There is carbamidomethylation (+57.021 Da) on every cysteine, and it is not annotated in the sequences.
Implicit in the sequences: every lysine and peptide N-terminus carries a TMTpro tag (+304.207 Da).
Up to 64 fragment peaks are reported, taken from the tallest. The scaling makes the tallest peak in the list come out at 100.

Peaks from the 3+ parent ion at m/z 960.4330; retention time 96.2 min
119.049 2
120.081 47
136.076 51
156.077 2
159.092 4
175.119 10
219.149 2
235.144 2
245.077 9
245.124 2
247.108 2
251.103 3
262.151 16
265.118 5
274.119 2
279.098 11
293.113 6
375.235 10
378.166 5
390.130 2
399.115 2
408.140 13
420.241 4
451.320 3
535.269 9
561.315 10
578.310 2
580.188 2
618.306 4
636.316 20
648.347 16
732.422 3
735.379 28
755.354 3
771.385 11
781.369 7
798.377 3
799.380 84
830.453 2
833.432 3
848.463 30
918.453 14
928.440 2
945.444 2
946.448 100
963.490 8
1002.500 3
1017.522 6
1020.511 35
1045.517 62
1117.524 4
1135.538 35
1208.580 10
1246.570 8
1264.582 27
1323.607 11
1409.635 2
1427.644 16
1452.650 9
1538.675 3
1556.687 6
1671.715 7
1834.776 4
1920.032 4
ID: DDTYFVYDEYEDGDLSSWISR
Confidence: high
Modifications: only the fixed ones
Theoretical neutral mass: 2878.2782 Da
Precursor error: -0.4 ppm
Intensity explained: 95%
Bond coverage: 20 of 20
Neutral mass: 2878.277 Da
Marked peaks:
119.049 2 unknown
120.081 47 imm F
136.076 51 imm Y
156.077 2 unknown
159.092 4 imm W
175.119 10 y1
219.149 2 unknown
235.144 2 unknown
245.077 9 int. DE
245.124 2 y2-NH3
247.108 2 int. TY-H2O
251.103 3 int. YD-CO
262.151 16 y2
265.118 5 int. TY
274.119 2 int. SW
279.098 11 int. YD
293.113 6 int. EY
375.235 10 y3
378.166 5 int. VYD
390.130 2 int. YDE-H2O
399.115 2 unknown
408.140 13 int. YDE
420.241 4 b1
451.320 3 unknown
535.269 9 b2
561.315 10 y4
578.310 2 unknown
580.188 2 unknown
618.306 4 b3-H2O
636.316 20 b3
648.347 16 y5
732.422 3 unknown
735.379 28 y6
755.354 3 unknown
771.385 11 a4
781.369 7 b4-H2O
798.377 3 unknown
799.380 84 b4
830.453 2 y7-H2O
833.432 3 unknown
848.463 30 y7
918.453 14 a5
928.440 2 b5-H2O
945.444 2 unknown
946.448 100 b5
963.490 8 y8
1002.500 3 y9-H2O
1017.522 6 a6
1020.511 35 y9
1045.517 62 b6
1117.524 4 y10-H2O
1135.538 35 y10
1208.580 10 b7
1246.570 8 y11-H2O
1264.582 27 y11
1323.607 11 b8
1409.635 2 y12-H2O
1427.644 16 y12
1452.650 9 b9
1538.675 3 y13-H2O
1556.687 6 y13
1671.715 7 y14
1834.776 4 y15
1920.032 4 unknown

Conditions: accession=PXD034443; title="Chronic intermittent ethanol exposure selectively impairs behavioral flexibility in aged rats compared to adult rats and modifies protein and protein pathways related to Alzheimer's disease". The sample was prepared from Rattus norvegicus. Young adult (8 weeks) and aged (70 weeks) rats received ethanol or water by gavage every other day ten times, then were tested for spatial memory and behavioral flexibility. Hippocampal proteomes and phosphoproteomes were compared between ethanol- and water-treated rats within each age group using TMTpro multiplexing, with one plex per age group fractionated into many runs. Sample details: material: hippocampus; time: aged (70 weeks old at start); tmt mix: ethanol gavage and water gavage rats; fraction: 11. Protein cleavage by trypsin. Instrument = Q Exactive HF.